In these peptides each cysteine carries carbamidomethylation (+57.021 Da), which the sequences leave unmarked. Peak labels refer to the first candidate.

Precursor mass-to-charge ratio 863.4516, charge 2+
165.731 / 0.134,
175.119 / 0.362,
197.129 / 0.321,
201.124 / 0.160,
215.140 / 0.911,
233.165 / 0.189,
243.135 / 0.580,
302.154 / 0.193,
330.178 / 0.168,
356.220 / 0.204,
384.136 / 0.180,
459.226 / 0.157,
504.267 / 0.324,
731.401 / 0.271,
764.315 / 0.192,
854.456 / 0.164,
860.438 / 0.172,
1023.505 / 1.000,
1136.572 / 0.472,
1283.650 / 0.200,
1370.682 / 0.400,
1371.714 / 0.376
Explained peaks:
504.267  y4+
731.401  y6+ +NI
860.438  y7+ +E
1023.505  y8+ +Y
1136.572  y9+ +L
1283.650  y10+ +F
1370.682  y11+ +S
243.135  b2+ +EI
356.220  b3+ +L
215.140  a2+
854.456  p-H2O++
201.124  internal-LS
Peptide candidates:
#1 EILSFLYENIDELK	0.99
Chemical formula: C80H124N16O26 | Calculated monoisotopic mass: 1724.8873 Da | Precursor mass error: +0.8 ppm | Share of listed intensity explained: 68% | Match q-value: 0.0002 | Precursor neutral mass: 1724.889 Da | Stretches of unproven order: E1-I2, N9-I10, D11-K14

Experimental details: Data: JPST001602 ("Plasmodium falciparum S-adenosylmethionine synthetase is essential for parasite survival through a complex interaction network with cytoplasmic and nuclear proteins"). The sample: organism: Plasmodium falciparum; strain: NF54; extract: streptavidin pull-down of biotinylated proteins; method: nanoLC-MS/MS Orbitrap Exploris 480 DDA positive mode. Enzymatic digestion was performed using trypsin. Frag. method: HCD.